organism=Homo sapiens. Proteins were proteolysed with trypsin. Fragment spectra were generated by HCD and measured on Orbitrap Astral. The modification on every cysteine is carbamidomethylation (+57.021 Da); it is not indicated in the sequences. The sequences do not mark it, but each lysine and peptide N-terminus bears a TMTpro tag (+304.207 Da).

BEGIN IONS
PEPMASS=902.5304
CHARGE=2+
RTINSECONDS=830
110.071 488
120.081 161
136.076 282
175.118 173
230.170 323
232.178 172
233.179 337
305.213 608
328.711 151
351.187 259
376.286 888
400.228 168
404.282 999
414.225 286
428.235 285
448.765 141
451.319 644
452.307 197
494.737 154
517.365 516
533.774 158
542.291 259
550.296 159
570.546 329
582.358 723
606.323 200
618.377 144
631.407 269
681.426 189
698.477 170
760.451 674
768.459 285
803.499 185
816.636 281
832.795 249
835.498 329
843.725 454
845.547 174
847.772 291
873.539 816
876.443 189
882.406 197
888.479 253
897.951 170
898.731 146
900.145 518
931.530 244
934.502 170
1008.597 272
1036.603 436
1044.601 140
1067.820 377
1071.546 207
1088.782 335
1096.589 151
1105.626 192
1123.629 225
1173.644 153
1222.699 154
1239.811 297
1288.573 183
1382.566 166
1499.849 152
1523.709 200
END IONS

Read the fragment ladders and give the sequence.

Taking the precursor at m/z 902.5304 with its charge of 2+, we get a neutral mass of 1803.046 Da.

y fragments, read from the C-terminus, starting with one water and one proton (19.018):
y1 451.319: +432.301 = K(+304.21)
y2 582.358: +131.039 = M
y3 681.426: +99.068 = V
y4 768.459: +87.033 = S
y5 931.530: +163.071 = Y
y6 1044.601: +113.071 = L/I
y7 1173.644: +129.043 = E
What remains between the final y ion and the whole peptide (MH+)? 630.41 = an open gap

b-ion ladder, read starting at the N-terminus, from a single proton (1.007):
b1 404.282: +403.275 = V with the terminal +304.21
b2 517.365: +113.083 = L/I
b3 631.407: +114.042 = N
b4 760.451: +129.044 = E
b5 873.539: +113.088 = L/I
b6 1036.603: +163.064 = Y
b7 1123.629: +87.026 = S
b8 1222.699: +99.070 = V
Spacing between the final b ion and MH+ minus water: 563.34 = perhaps K(+304.21) + M (order unknown)

VLNELYSVMK is the matched peptide, and its calculated mass is 1803.046 Da. Caveat: nothing in these steps tells L from I.

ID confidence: 0.99
Labelled peaks: 451.319 y1 | 582.358 y2 | 681.426 y3 | 768.459 y4 | 931.530 y5 | 1044.601 y6 | 1173.644 y7 | 404.282 b1 | 517.365 b2 | 631.407 b3 | 760.451 b4 | 873.539 b5 | 1036.603 b6 | 1123.629 b7 | 1222.699 b8 | 1105.626 b7-H2O | 376.286 a1 | 1008.597 a6 | 136.076 Imm-Y | 305.213 intact tag